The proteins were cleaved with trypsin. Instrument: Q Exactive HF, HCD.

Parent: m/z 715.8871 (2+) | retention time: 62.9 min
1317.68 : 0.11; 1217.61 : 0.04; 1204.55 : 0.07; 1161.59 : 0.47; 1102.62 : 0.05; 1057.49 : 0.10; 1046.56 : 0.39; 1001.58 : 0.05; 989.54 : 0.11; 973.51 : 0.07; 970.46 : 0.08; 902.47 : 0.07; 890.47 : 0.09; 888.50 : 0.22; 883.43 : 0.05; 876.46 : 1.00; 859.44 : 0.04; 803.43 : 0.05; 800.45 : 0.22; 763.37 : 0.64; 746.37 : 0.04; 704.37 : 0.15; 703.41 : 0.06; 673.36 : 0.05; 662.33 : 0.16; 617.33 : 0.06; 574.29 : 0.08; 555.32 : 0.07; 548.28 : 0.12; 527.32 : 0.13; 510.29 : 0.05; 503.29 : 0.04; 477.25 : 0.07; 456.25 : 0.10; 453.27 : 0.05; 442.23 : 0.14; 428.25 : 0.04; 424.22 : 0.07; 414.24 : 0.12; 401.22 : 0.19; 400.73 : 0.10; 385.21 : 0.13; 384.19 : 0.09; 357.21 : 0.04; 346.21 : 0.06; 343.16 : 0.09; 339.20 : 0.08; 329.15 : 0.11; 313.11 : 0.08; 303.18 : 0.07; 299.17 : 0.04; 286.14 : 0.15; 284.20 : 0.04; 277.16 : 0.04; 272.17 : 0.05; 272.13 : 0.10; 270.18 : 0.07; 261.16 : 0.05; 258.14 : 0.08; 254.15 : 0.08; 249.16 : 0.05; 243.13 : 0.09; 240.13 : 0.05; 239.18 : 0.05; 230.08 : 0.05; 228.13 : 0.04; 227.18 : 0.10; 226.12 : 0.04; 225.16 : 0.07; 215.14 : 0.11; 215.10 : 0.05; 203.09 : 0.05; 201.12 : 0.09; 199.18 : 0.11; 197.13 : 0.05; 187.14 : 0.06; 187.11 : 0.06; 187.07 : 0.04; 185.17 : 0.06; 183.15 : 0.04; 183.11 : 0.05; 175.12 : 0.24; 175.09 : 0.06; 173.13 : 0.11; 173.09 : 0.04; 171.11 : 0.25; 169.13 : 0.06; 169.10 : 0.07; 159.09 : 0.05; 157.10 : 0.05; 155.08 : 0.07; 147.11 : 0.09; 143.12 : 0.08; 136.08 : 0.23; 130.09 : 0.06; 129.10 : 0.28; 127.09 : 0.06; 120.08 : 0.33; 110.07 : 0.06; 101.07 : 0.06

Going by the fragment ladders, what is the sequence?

Precursor m/z 715.8871 at 2+ works out to 1429.760 Da neutral mass.

y ions: C-terminus first, starting mass water plus a proton (19.018):
y1 175.12: +156.10 = R
y3 401.22: +226.10 = a gap that could be E + P
y4 548.28: +147.06 = F
y5 662.33: +114.05 = N
y6 763.37: +101.04 = T
y7 876.46: +113.09 = L/I
y8 989.54: +113.08 = L/I
y9 1046.56: +57.02 = G
y10 1161.59: +115.03 = D
y? 1317.68: +156.09 = a gap that could be R, or G + V
What is left from the last y ion to MH+: 113.09 = L/I

Reading from the N-terminal end, the b series starts at a proton (1.007):
b2 171.11: +170.10 = a gap that could be A + V, or G + L/I
b3 270.18: +99.07 = V
b4 385.21: +115.03 = D
b5 442.23: +57.02 = G
b6 555.32: +113.09 = L/I

Joining the ladders at b 171.11 and y 1317.68: 57.02 = G

Together the steps give LGVDGLLTNF<gap 226.10>R, with each open stretch written as its mass. Read L as L or I.

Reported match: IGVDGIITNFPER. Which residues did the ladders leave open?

226.10: PE, 226.095 by calculation
The whole peptide comes to 1429.757 Da, against 1429.760 measured.

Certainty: firm, 99%
Ions assigned: 120.08 -> imm(F), 129.10 -> int(GV-CO), 143.12 -> a2, 157.10 -> int(GV), 171.11 -> b2, 175.12 -> y1, 187.11 -> int(VD-CO), 187.14 -> int(IT-CO), 197.13 -> int(IT-H2O), 199.18 -> int(II-CO), 215.10 -> int(VD), 215.14 -> int(IT), 227.18 -> int(II), 270.18 -> b3, 272.13 -> int(GVD), 284.20 -> int(GII), 286.14 -> int(DGI), 329.15 -> int(GVDG), 357.21 -> a4, 384.19 -> y3-NH3, 385.21 -> b4, 401.22 -> y3, 414.24 -> a5, 424.22 -> b5-H2O, 442.23 -> b5, 527.32 -> a6, 548.28 -> y4, 555.32 -> b6, 662.33 -> y5, 763.37 -> y6, 859.44 -> y7-NH3, 876.46 -> y7, 989.54 -> y8, 1046.56 -> y9, 1161.59 -> y10, 1317.68 -> y12